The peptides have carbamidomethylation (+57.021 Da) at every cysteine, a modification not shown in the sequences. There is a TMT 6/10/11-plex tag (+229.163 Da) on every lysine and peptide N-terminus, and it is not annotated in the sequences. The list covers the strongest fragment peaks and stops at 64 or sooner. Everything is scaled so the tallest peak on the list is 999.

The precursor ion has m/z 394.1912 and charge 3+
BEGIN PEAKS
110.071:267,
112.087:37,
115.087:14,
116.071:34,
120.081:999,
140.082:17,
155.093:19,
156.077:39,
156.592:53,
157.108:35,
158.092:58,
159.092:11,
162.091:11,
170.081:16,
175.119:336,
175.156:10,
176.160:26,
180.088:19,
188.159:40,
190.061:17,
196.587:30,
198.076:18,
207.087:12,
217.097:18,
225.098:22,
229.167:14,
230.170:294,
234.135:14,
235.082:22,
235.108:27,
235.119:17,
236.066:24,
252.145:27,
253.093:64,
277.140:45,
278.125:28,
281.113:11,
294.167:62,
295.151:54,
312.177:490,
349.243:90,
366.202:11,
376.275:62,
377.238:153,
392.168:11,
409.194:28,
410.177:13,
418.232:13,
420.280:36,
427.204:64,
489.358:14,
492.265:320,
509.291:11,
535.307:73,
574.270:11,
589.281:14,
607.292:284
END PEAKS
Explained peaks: y1 +R = 175.119, y2 +H = 312.177, y2^2 = 156.592, y3 +D = 427.204, y4 +F = 574.270, b1 +F = 377.238, b2 +N[+0.9840] = 492.265, b3 +D = 607.292, y1-18 = 157.108, y1-17 = 158.092, y2-18 = 294.167, y2-17 = 295.151, y3-18 = 409.194, y3-17 = 410.177, b3-18 = 589.281, a1 = 349.243, DH-28 internal = 225.098, DH internal = 253.093, immonium H = 110.071, immonium R-17 = 112.087, immonium F = 120.081, intact tag = 230.170
First choice: FN[+0.9840]DFDHR
Probability: 99%
Mods: deamidation on N2
Chemical formula: C50[13C]4H74N13[15N]O16
Monoisotopic mass: 1179.5512 Da
Precursor error: +0.5 ppm
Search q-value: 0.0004
Measured neutral mass: 1179.552 Da
Order not shown by the fragments: none

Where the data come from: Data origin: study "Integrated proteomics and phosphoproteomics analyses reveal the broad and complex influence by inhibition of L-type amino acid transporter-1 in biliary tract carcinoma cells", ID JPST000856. Species of origin: Homo sapiens. Conditions of this sample: strain: KKU-213; material: biliary tract cancer cells; extract: whole proteome. For digestion, trypsin was used. MS instrument: Q Exactive.